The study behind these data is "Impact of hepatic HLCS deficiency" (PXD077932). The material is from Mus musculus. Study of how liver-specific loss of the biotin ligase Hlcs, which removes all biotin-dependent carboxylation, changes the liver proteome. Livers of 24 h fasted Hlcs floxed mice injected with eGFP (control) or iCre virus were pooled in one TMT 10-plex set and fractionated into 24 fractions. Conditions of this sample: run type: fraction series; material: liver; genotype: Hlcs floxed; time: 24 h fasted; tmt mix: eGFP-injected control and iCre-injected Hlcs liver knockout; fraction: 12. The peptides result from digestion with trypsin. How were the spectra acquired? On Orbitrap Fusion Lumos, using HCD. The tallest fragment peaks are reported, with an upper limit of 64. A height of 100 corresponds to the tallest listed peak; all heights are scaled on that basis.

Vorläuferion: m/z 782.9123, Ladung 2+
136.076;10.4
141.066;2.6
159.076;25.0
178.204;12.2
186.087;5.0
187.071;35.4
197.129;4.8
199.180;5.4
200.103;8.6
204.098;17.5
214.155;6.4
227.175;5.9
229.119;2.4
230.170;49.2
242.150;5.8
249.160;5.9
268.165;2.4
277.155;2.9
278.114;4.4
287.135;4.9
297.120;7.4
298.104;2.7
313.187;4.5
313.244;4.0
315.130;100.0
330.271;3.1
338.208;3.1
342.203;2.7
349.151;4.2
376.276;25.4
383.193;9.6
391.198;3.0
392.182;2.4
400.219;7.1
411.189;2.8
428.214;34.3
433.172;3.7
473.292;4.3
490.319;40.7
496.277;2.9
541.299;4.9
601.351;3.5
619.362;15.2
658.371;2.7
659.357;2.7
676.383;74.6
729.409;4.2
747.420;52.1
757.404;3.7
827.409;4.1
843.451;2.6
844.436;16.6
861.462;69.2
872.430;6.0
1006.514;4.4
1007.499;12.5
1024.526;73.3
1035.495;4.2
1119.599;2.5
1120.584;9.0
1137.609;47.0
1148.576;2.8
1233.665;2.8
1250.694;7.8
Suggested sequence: DAQILYNAGENK(+229.16) (prob. 0.99)
Calculated monoisotopic mass: 1563.8096 Da; Precursor error: +0.3 ppm; Explained intensity: 90%; Cleavages seen: 10 of 11; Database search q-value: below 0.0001; Precursor neutral mass: 1563.810 Da; Order taken from the database: D1-A2
Annotated peaks: 315.130: b3 | 676.383: y4 | 1024.526: y7 | 861.462: y6 | 747.420: y5 | 230.170: intact tag | 1137.609: y8 | 490.319: y2 | 187.071: b2 | 428.214: b4 | 376.276: y1 | 159.076: a2 | 844.436: y6-NH3 | 619.362: y3 | 1007.499: y7-NH3 | 136.076: Y immonium | 1120.584: y8-NH3 | 200.103: internal-AQ | 1250.694: y9 | 297.120: b3-H2O | 400.219: a4 | 214.155: internal-QI-CO | 227.175: internal-IL | 249.160: internal-LY-CO | 242.150: internal-QI | 199.180: internal-IL-CO | 186.087: internal-NA | 287.135: a3 | 541.299: b5 | 313.187: internal-AQI | 278.114: internal-YN | 1006.514: y7-H2O | 473.292: y2-NH3 | 349.151: internal-YNA | 729.409: y5-H2O | 601.351: y3-H2O | 391.198: internal-LYN | 277.155: internal-LY | 1233.665: y9-NH3 | 411.189: b4-NH3 | 658.371: y4-H2O | 659.357: y4-NH3 | 298.104: b3-NH3 | 843.451: y6-H2O | 1119.599: y8-H2O